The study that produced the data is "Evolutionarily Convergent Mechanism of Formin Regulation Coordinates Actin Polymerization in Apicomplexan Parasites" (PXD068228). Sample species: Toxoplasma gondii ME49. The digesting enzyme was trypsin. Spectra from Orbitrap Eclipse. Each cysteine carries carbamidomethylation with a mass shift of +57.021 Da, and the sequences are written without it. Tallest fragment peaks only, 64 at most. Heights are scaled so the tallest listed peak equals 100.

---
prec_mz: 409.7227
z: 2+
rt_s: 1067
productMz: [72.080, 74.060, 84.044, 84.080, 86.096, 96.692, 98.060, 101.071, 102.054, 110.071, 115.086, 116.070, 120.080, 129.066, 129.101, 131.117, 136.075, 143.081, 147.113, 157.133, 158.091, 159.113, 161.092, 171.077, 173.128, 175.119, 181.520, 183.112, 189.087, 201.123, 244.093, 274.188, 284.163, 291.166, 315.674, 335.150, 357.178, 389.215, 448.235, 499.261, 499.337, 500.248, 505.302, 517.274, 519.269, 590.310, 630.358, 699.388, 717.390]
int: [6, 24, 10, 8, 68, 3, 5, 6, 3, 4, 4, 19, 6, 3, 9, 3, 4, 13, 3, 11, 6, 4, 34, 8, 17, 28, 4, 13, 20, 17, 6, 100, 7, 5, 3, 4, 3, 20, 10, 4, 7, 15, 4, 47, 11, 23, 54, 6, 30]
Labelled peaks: 175.119 y1, 274.188 y2, 389.215 y3, 517.274 y4, 630.358 y5, 717.390 y6, 189.087 b2, 158.091 y1-NH3, 499.261 y4-H2O, 500.248 y4-NH3, 171.077 b2-H2O, 284.163 b3-H2O, 74.060 a1, 161.092 a2, 173.128 internal SL-CO, 183.112 internal SL-H2O, 201.123 internal SL, 244.093 internal QD, 357.178 internal LQD, 72.080 Imm-V, 84.044 Imm-Q-NH3, 86.096 Imm-L/I, 101.071 Imm-Q
Plausible peptides:
- TSLQDVR, 99%
Calculated mass: 817.4294 Da
Mass error: +1.8 ppm
Bond coverage: 6 of 6
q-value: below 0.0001
Protein match: Sas10 C-terminal domain-containing protein (TGME49_316900, S8EQE2)
Precursor neutral mass: 817.431 Da
Order not fixed by the main ion series: none